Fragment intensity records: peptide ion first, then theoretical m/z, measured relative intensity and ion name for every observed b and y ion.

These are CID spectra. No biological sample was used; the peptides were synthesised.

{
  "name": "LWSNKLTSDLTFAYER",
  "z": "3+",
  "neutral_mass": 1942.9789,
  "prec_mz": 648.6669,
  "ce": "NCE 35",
  "ms2": [[234.116,0.13,"y3^2"],[300.171,16.80,"b2"],[304.162,6.13,"y2"],[315.174,0.35,"b5^2"],[343.169,7.59,"y5^2"],[387.203,1.63,"b3"],[393.693,6.75,"y6^2"],[422.240,2.42,"b7^2"],[450.235,1.58,"y7^2"],[465.756,0.96,"b8^2"],[467.225,47.73,"y3"],[501.246,1.86,"b4"],[507.748,0.98,"y8^2"],[523.269,18.37,"b9^2"],[538.262,56.45,"y4"],[551.264,3.58,"y9^2"],[579.811,41.60,"b10^2"],[629.341,12.72,"b5"],[630.335,69.68,"b11^2"],[658.330,1.75,"y11^2"],[685.330,83.20,"y5"],[703.869,17.26,"b12^2"],[722.378,1.84,"y12^2"],[739.388,34.59,"b13^2"],[742.425,4.99,"b6"],[779.399,2.16,"y13^2"],[786.378,61.67,"y6"],[820.920,6.74,"b14^2"],[822.915,100.00,"y14^2"],[843.472,7.18,"b7"],[885.441,10.94,"b15^2"],[899.462,9.70,"y7"],[915.955,7.89,"y15^2"],[930.504,2.51,"b8"],[1014.489,2.28,"y8"],[1045.531,8.39,"b9"],[1101.521,1.95,"y9"],[1158.615,5.66,"b10"],[1202.569,0.74,"y10"],[1259.663,4.19,"b11"],[1315.653,0.34,"y11"],[1443.748,0.15,"y12"]]
}

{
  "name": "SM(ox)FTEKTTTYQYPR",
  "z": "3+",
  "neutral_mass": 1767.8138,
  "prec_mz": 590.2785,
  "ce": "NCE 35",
  "ms2": [[175.119,0.99,"y1"],[218.121,2.42,"y3^2"],[235.075,7.58,"b2"],[272.172,3.85,"y2"],[282.150,1.13,"y4^2"],[363.682,4.06,"y5^2"],[370.668,0.47,"b6^2"],[382.143,3.71,"b3"],[414.206,5.41,"y6^2"],[421.192,1.62,"b7^2"],[435.235,16.04,"y3"],[464.730,3.58,"y7^2"],[471.715,2.63,"b8^2"],[483.191,2.49,"b4"],[515.254,1.77,"y8^2"],[522.239,2.81,"b9^2"],[563.294,25.85,"y4"],[603.771,1.44,"b10^2"],[612.233,3.88,"b5"],[643.822,5.77,"y10^2"],[667.800,4.85,"b11^2"],[694.346,19.91,"y11^2"],[726.357,13.62,"y5"],[740.328,3.83,"b6"],[749.332,5.29,"b12^2"],[767.880,100.00,"y12^2"],[797.858,0.61,"b13^2"],[827.405,9.88,"y6"],[841.376,2.66,"b7"],[841.398,2.66,"y13^2"],[928.452,2.72,"y7"],[942.424,3.11,"b8"],[1029.500,0.25,"y8"],[1043.471,3.26,"b9"],[1206.535,0.80,"b10"]]
}

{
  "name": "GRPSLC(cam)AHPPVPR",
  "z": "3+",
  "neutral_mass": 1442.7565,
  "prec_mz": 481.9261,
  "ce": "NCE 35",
  "ms2": [[156.095,0.25,"b3^2"],[175.119,3.83,"y1"],[186.124,0.36,"y3^2"],[214.130,3.95,"b2"],[234.650,3.98,"y4^2"],[256.153,1.02,"b5^2"],[272.172,5.57,"y2"],[283.176,51.86,"y5^2"],[311.183,0.76,"b3"],[336.168,2.73,"b6^2"],[351.706,4.24,"y6^2"],[371.240,6.57,"y3"],[371.687,6.57,"b7^2"],[387.224,2.06,"y7^2"],[398.215,2.50,"b4"],[440.216,60.94,"b8^2"],[467.240,4.95,"y8^2"],[468.293,34.03,"y4"],[488.743,1.05,"b9^2"],[511.299,2.48,"b5"],[523.782,1.53,"y9^2"],[537.269,6.77,"b10^2"],[565.346,100.00,"y5"],[567.298,4.39,"y10^2"],[586.803,6.26,"b11^2"],[615.824,18.38,"y11^2"],[635.330,2.60,"b12^2"],[671.329,6.32,"b6"],[702.405,4.25,"y6"],[742.366,26.07,"b7"],[773.442,1.58,"y7"],[879.425,24.11,"b8"],[933.472,0.25,"y8"],[976.478,0.04,"b9"],[1046.556,0.27,"y9"]]
}